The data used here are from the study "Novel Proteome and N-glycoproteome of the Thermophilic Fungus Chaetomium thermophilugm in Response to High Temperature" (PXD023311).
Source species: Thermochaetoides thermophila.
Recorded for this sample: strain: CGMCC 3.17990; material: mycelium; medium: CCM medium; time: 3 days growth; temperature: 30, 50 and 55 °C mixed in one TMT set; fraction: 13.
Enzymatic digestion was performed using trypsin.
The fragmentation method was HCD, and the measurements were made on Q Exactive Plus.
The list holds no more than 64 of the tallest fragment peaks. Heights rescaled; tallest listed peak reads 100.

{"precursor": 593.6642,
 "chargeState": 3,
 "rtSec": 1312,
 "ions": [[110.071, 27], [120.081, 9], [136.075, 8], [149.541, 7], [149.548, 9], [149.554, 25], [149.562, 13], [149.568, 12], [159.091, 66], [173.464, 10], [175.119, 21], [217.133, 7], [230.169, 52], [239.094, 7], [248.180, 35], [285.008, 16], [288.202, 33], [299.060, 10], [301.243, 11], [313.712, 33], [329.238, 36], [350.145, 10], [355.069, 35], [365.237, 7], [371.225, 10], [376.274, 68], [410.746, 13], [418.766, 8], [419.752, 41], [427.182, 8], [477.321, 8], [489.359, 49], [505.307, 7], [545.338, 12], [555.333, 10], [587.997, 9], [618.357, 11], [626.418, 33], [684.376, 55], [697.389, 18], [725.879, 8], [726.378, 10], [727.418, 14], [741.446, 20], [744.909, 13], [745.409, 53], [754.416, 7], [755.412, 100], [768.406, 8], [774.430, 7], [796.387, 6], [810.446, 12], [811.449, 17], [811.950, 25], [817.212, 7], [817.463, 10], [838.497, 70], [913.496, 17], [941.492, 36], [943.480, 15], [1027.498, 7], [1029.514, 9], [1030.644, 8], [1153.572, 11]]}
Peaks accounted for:
376.274  y1
489.359  y2
626.418  y3
313.712  y3++
741.446  y4
371.225  y4++
838.497  y5
419.752  y5++
725.879  y10++
329.238  b1
555.333  b3
684.376  b4
755.412  b5
941.492  b6
1153.572  b8
410.746  y5-H2O++
301.243  a1
727.418  a5
913.496  a6
350.145  int PDH
427.182  int PEEA
110.071  Imm-H
159.091  Imm-W
230.169  tag ion
726.378  y10++ iso1
First choice: [TMT6plex]-VPEEAWPDHLK[TMT6plex]
Confidence in the match: 0.99
Formula: C77[13C]8H129N17[15N]2O22
Intensity explained: 60%
Bond coverage: 9 of 10
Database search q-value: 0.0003
Observed mass: 1777.971 Da
Stretches of unproven order: P2-E3